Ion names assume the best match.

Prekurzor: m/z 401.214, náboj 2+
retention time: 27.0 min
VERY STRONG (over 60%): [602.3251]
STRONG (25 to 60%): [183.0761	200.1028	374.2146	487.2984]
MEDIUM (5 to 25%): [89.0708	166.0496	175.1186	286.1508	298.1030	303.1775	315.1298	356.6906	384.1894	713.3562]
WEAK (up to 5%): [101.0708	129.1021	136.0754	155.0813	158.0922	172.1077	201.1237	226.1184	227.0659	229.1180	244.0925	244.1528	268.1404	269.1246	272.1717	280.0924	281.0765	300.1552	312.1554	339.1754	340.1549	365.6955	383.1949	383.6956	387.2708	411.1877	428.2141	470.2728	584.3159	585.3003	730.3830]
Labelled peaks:
- 175.12: y1+ +R
- 303.18: y2+ +Q
- 374.21: y3+ +A
- 487.30: y4+ +L
- 244.15: y4++
- 602.33: y5+ +D
- 730.38: y6+ +Q
- 365.70: y6++
- 200.10: b2+ +AQ
- 315.13: b3+ +D
- 428.21: b4+ +L
- 158.09: y1-NH3+
- 286.15: y2-NH3+
- 470.27: y4-NH3+
- 584.32: y5-H2O+
- 585.30: y5-NH3+
- 713.36: y6-NH3+
- 356.69: y6-H2O++
- 183.08: b2-NH3+
- 298.10: b3-NH3+
- 411.19: b4-NH3+
- 172.11: a2+
- 201.12: int DL-CO
- 229.12: int DL
- 244.09: int QD
- 300.16: int DLA
- 101.07: imm(Q)
Ranked matches:
#1 AQDLAQR, probability 99%
Molecular formula: C32H56N12O12
Calculated monoisotopic mass: 800.4141 Da
Measured neutral mass: 800.413 Da
Stretches of unproven order: none

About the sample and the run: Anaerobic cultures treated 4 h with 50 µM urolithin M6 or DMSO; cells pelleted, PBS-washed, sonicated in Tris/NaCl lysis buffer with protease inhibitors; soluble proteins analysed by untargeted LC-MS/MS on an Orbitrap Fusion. Conditions of this sample: material: cell lysate; treatment: vehicle (DMSO); time: 4 h. enzyme=trypsin. The instrument used was Orbitrap Fusion.